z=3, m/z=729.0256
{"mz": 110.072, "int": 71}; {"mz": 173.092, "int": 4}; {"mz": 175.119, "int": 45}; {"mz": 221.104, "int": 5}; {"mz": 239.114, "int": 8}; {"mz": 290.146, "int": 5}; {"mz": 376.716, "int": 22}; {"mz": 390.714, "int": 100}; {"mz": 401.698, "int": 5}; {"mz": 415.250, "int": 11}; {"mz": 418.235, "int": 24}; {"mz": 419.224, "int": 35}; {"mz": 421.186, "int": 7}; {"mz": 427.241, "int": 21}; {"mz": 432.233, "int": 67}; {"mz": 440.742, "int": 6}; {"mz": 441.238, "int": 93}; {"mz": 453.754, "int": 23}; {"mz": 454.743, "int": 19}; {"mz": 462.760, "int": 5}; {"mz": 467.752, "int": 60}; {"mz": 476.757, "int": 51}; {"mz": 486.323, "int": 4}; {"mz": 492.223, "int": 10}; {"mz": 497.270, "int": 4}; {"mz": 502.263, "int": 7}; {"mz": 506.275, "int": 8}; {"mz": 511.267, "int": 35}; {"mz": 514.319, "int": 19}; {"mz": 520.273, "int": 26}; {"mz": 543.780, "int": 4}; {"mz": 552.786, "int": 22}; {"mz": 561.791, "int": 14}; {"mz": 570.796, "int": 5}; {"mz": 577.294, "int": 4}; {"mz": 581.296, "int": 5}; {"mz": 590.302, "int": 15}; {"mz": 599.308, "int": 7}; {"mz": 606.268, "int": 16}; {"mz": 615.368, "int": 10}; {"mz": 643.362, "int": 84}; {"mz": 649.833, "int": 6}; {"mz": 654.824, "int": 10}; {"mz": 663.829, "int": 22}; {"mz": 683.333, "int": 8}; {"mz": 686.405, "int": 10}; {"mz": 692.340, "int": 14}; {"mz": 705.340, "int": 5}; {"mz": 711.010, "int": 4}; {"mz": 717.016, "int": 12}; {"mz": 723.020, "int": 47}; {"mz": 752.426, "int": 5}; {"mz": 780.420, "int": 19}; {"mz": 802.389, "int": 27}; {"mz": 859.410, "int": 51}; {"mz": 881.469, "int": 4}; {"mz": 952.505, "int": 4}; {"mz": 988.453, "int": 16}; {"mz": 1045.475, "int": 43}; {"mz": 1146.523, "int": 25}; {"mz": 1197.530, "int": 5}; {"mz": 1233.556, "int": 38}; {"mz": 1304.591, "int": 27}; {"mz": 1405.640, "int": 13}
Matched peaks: 110.072 [imm H], 173.092 [TA internal], 175.119 [y1], 221.104 [HT-H2O internal], 239.114 [HT internal], 290.146 [y2], 390.714 [b5²⁺], 401.698 [y7²⁺], 415.250 [b2], 421.186 [y3], 432.233 [b6-H2O²⁺], 441.238 [b6²⁺], 467.752 [b7-H2O²⁺], 476.757 [b7²⁺], 486.323 [a3], 492.223 [y4], 511.267 [b8-H2O²⁺], 514.319 [b3], 520.273 [b8²⁺], 561.791 [b9-H2O²⁺], 570.796 [b9²⁺], 590.302 [b10-H2O²⁺], 599.308 [b10²⁺], 606.268 [y5], 615.368 [a4], 643.362 [b4], 654.824 [b11-H2O²⁺], 663.829 [b11²⁺], 683.333 [b12-H2O²⁺], 692.340 [b12²⁺], 705.340 [y6], 723.020 [precursor-H2O³⁺], 752.426 [a5], 780.420 [b5], 802.389 [y7], 859.410 [y8], 881.469 [b6], 952.505 [b7], 988.453 [y9], 1045.475 [y10], 1146.523 [y11], 1233.556 [y12], 1304.591 [y13], 1405.640 [y14]
Candidates: {"(tmt)-GQVEHTASTGEGPVNAMDR": "very strong, 99%"}
Modifications: a TMT 6/10/11-plex tag on the N-terminus | Theoretical neutral mass: 2184.0432 Da | Matched intensity: 82% | Bond coverage: 17 of 18 | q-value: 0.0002 | Precursor neutral mass: 2184.055 Da

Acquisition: The sample was obtained from Oceanidesulfovibrio marinus. Recorded for this sample: run type: fraction series; strain: CS1; material: cells. For digestion, trypsin was used. Precursors were fragmented using HCD; instrument: Q Exactive Plus.